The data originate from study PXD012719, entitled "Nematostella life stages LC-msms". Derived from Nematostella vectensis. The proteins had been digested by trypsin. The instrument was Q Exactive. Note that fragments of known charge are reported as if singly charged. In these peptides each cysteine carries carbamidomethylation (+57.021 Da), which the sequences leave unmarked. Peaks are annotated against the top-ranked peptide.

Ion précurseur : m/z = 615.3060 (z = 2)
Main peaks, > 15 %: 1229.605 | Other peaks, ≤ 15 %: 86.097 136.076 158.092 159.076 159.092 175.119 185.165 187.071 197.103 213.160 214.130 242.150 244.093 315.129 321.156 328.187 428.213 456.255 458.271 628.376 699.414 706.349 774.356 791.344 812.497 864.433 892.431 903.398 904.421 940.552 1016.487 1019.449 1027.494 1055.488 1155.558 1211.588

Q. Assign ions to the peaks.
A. 175.119 (y1), 774.356 (y5), 903.398 (y6), 1016.487 (y7), 214.130 (b2), 456.255 (b4), 706.349 (b6), 892.431 (b7), 1055.488 (b8), 158.092 (y1-NH3), 321.156 (y2-NH3), 1155.558 (y8-NH3), 197.103 (b2-NH3), 864.433 (a7), 1027.494 (a8), 1229.605 (p), 86.097 (immonium L/I), 136.076 (immonium Y), 159.092 (immonium W)

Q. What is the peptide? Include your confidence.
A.
- GRIESYWYR - 99%

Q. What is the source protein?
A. heme oxygenase (biliverdin-producing) (NEMVEDRAFT_v1g25425, A7SFB7), residues 28 to 36.

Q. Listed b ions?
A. b2, b4, b6, b7 and b8.